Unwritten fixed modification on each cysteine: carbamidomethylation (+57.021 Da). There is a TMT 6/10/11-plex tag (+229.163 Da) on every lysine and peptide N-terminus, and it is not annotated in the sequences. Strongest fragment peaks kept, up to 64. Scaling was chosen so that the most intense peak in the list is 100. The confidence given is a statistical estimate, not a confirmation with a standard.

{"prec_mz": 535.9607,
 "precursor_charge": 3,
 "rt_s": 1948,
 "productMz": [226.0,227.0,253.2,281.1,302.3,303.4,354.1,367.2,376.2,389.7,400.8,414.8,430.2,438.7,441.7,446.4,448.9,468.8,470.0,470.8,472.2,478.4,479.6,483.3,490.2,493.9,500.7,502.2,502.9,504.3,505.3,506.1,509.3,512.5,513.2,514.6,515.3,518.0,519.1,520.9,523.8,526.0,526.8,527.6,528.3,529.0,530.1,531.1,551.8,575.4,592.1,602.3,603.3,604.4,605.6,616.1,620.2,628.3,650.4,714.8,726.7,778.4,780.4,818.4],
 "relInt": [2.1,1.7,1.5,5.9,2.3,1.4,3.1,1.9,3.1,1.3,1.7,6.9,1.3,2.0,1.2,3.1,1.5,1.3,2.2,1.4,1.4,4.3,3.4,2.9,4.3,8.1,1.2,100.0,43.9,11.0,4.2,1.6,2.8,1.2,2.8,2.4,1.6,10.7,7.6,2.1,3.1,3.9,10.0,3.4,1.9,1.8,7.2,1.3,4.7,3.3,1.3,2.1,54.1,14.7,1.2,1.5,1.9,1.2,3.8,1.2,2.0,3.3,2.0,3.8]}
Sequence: HHVPQQCNK
Chance of being right: 99%
Formula: C63[13C]8H114N20[15N]2O18S
Error: -0.5 ppm
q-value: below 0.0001
From protein: Dual E2 ubiquitin-conjugating enzyme/E3 ubiquitin-protein ligase BIRC6 (BIRC6, Q9NR09)
Species: Homo sapiens
Order not shown by the fragments: H1-H2, P4-Q5
Peak annotations:
m/z 376.2: y1
m/z 414.8: b5++
m/z 490.2: y2
m/z 493.9: y6-NH3++
m/z 502.2: y6++
m/z 504.3: b2
m/z 505.3: b2 iso1
m/z 551.8: y7++
m/z 575.4: a3
m/z 603.3: b3
m/z 604.4: b3 iso1
m/z 650.4: y3
m/z 778.4: y4

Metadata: Source organism: Homo sapiens. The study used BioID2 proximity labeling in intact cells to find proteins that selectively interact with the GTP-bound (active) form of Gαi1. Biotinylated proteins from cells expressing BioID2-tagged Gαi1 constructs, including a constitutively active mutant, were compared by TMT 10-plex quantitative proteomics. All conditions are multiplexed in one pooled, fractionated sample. Digestion of the proteins employed trypsin. Precursors were fragmented using CID; instrument: Orbitrap Fusion. Expect fragment mass errors of up to 0.5 m/z.